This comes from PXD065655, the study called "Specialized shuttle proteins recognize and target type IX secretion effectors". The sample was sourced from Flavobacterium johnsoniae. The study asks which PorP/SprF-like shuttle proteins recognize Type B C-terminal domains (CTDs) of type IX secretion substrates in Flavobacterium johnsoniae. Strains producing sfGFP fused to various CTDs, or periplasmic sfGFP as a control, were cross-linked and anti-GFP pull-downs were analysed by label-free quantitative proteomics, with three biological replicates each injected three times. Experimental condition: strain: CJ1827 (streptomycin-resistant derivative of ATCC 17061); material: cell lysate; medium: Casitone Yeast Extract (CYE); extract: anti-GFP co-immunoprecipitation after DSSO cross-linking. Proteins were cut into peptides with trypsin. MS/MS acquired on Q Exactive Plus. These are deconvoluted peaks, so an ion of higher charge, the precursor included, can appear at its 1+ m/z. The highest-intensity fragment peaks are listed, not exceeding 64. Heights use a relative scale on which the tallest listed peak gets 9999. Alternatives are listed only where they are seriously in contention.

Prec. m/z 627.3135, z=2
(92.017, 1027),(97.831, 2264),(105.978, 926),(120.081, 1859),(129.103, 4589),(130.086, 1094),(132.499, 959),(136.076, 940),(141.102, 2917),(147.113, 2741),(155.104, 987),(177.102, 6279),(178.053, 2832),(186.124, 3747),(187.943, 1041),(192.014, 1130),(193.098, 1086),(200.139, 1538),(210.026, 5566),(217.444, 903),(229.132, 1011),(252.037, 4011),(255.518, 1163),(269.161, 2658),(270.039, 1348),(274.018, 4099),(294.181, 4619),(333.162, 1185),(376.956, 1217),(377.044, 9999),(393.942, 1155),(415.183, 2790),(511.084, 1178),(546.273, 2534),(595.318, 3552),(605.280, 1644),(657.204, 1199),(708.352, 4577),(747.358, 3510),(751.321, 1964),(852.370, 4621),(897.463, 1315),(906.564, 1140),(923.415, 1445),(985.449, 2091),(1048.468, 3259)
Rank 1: (+57.02)-KM(+15.99)NVPTTDFK
Conf.: low, 55%
Competing matches: K(+57.02)M(+15.99)NVPTTDFK (very low, 35%)
Measured neutral mass: 1252.612 Da
Explained peaks for the first candidate:
147.113,y(1) +K
294.181,y(2) +F
708.352,y(6)
186.124,b(1) +(+57.02)-K
333.162,b(2) +M(+15.99)
546.273,b(4) +NV
129.103,y(1)-H2O
130.086,y(1)-NH3
269.161,b(2)-CH4SO
595.318,precursor-CH4SO++
120.081,imm. F